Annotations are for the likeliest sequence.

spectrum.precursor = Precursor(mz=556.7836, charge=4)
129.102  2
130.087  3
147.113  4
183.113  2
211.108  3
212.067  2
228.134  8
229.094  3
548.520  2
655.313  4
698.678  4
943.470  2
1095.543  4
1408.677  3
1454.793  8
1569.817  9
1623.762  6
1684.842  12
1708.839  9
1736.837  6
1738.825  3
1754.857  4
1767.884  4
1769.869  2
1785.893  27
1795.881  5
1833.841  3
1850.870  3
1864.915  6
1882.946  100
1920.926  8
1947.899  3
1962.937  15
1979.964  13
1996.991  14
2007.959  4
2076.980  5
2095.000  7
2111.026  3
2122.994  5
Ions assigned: 147.113 [y1], 1454.793 [y12], 1569.817 [y13], 1684.842 [y14], 1785.893 [y15], 1882.946 [y16], 1996.991 [y17], 2111.026 [y18], 228.134 [b2], 129.102 [y1-H2O], 130.087 [y1-NH3], 1767.884 [y15-H2O], 1979.964 [y17-NH3], 211.108 [b2-NH3], 1947.899 [b17-NH3], 229.094 [internal-NN]
Sequence: INNPTDDENPRRPNIMSIK [90%]
PTMs: none; Share of listed intensity explained: 65%; Backbone bonds with an ion: 8 of 18; Precursor neutral mass: 2223.105 Da; Order not shown by the fragments: E8-I18

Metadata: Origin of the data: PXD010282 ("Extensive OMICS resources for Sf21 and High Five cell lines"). The study's record names Spodoptera frugiperda and Trichoplusia ni. Recorded for this sample: strain: High Five; material: cells; extract: tryptic peptides, high pH reversed-phase prefractionated; method: MaxQuant Andromeda peak list, HCD FTMS. Digestion enzyme: trypsin. Multiply charged fragments may be listed at their singly charged m/z, since the data were charge-deconvoluted.